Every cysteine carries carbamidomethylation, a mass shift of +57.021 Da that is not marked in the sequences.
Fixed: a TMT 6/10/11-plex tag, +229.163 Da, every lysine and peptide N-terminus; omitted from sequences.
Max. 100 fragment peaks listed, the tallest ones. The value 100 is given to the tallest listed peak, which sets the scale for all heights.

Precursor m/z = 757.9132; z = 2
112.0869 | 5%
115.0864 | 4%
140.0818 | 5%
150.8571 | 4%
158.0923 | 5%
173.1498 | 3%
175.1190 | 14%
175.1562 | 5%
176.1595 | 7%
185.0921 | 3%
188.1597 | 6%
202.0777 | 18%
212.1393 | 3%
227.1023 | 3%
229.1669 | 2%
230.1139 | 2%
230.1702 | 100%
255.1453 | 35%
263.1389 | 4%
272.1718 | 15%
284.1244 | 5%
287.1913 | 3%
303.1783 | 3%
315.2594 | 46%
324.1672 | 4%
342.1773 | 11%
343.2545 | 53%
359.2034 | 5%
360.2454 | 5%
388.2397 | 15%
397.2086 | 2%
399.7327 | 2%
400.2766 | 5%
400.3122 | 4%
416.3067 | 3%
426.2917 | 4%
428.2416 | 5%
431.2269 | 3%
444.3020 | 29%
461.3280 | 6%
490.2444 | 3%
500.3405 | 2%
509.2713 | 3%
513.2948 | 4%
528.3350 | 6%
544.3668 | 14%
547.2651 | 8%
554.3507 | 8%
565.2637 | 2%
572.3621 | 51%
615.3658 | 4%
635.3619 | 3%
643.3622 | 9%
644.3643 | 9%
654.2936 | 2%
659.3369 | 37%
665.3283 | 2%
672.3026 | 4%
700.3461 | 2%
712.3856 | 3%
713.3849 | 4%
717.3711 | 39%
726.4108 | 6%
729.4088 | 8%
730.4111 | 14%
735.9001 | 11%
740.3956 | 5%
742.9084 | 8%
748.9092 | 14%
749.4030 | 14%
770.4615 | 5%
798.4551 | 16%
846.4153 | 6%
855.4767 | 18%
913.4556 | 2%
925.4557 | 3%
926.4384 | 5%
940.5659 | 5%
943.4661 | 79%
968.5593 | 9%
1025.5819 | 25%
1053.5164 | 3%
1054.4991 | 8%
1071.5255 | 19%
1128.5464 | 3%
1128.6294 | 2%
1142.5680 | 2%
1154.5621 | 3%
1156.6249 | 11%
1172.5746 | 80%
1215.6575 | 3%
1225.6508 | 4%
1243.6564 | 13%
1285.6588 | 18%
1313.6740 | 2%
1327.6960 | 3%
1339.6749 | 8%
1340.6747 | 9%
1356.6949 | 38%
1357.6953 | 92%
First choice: ITQPEGLGMSPR (99%)
Calculated monoisotopic mass: 1513.8126 Da; Share of listed intensity explained: 65%; Backbone bonds with an ion: 11 of 11; Neutral mass: 1513.812 Da; Residues the ladder does not order: none
Fragment ions:
175.1190,y1+
272.1718,y2+
359.2034,y3+
490.2444,y4+
547.2651,y5+
717.3711,y7+
846.4153,y8+
943.4661,y9+
1071.5255,y10+
1172.5746,y11+
343.2545,b1+
444.3020,b2+
572.3621,b3+
798.4551,b5+
855.4767,b6+
968.5593,b7+
1025.5819,b8+
1156.6249,b9+
1243.6564,b10+
158.0923,y1-NH3+
255.1453,y2-NH3+
342.1773,y3-NH3+
700.3461,y7-NH3+
925.4557,y9-H2O+
926.4384,y9-NH3+
1053.5164,y10-H2O+
1054.4991,y10-NH3+
1154.5621,y11-H2O+
426.2917,b2-H2O+
554.3507,b3-H2O+
1225.6508,b10-H2O+
315.2594,a1+
416.3067,a2+
544.3668,a3+
770.4615,a5+
940.5659,a7+
1128.6294,a9+
1215.6575,a10+
748.9092,precursor-H2O++
749.4030,precursor-NH3++
185.0921,SP internal
227.1023,PE internal
230.1139,TQ internal
284.1244,PEG internal
397.2086,PEGL internal
112.0869,Imm-R-NH3
230.1702,intact tag

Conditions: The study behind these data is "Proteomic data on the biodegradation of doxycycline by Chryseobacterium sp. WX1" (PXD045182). Source organism: Chryseobacterium sp. P567. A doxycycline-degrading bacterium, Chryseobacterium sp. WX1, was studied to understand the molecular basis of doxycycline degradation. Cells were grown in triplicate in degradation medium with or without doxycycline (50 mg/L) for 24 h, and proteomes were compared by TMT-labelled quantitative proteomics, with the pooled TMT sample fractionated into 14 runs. Conditions of this sample: strain: WX1; material: cells; time: 24 h; medium: doxycycline degradation medium. The protease here was trypsin. Precursors were fragmented using HCD; instrument: Orbitrap Exploris 480.